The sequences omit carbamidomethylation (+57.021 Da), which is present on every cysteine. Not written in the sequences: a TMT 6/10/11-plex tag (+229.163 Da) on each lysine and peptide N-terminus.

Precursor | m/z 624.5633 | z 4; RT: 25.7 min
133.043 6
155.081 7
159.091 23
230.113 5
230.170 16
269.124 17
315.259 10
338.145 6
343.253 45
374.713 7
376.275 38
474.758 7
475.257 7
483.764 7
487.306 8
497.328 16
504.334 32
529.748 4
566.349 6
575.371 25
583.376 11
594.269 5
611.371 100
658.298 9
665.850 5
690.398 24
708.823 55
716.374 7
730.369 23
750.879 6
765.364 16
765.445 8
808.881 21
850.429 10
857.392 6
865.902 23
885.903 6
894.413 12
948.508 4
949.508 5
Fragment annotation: 133.04 immonium C(cam); 155.08 internal-PG; 159.09 immonium W; 230.11 internal-TQ; 230.17 whole tag; 269.12 internal-PGN; 315.26 a_1; 343.25 b_1; 376.28 y_1; 487.31 y_2-NH3; 497.33 b_3; 504.33 y_2; 575.37 y_3; 583.38 a_4; 594.27 y_7^2; 611.37 b_4; 658.30 y_8^2; 690.40 y_4; 708.82 y_9^2; 765.36 y_10^2; 765.45 b_6; 808.88 y_11^2; 850.43 y_5; 857.39 y_12-NH3^2; 865.90 y_12^2; 885.90 y_13-NH3^2; 894.41 y_13^2; 948.51 b_8-H2O; 949.51 b_8-H2O iso1
Sequences that fit: {"IPGNPGNSITQEWCDAQK with a sodium ion in place of a proton (+21.982 Da); the site is not settled": "fairly confident"}
Source protein: Glucanase (CTHT_0031000, G0S477); Protein positions: 340-357

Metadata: Origin (species): Thermochaetoides thermophila. Sample details: strain: CGMCC 3.17990; material: mycelium; medium: CCM medium; time: 3 days growth; temperature: 30, 50 and 55 °C mixed in one TMT set; fraction: 2. The peptides result from digestion with trypsin. MS instrument: Q Exactive Plus | fragmentation: HCD.